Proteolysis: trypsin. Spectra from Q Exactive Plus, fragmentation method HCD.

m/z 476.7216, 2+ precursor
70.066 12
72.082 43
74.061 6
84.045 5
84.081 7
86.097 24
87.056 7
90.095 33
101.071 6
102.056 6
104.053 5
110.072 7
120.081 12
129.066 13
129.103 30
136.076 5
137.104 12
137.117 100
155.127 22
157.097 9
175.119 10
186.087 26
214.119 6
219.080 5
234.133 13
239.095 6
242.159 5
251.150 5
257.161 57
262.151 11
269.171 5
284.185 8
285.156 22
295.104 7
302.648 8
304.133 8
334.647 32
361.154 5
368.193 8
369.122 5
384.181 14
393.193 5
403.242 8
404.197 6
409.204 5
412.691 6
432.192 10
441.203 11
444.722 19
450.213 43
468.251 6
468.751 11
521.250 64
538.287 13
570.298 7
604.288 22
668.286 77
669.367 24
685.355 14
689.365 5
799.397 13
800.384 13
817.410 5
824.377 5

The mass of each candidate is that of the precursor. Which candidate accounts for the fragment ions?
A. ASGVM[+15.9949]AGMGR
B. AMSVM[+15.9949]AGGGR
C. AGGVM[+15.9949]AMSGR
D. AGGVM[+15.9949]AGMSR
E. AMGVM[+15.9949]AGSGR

D fits best. Matched b and y ion counts: 2 for A, 2 for B, 13 for C, 15 for D and 2 for E.

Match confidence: secure, 99%
Labelled peaks:
668.29 → y6
521.25 → y5
257.16 → a4
72.08 → imm(V)
450.21 → y4
334.65 → y6++
186.09 → b3
604.29 → y6-CH4SO
285.16 → b4
444.72 → prec-CH4SO++
384.18 → y7++
129.07 → b2
262.15 → y2
441.20 → y9++
432.19 → b5
175.12 → y1
368.19 → b5-CH4SO
302.65 → y6-CH4SO++
304.13 → internal-GVM[+15.9949]
101.07 → a2
412.69 → y8++
214.12 → internal-GGV
404.20 → a5
824.38 → y8
409.20 → y9-CH4SO++
104.05 → imm(M)
361.15 → internal-GGVM[+15.9949]
393.19 → y3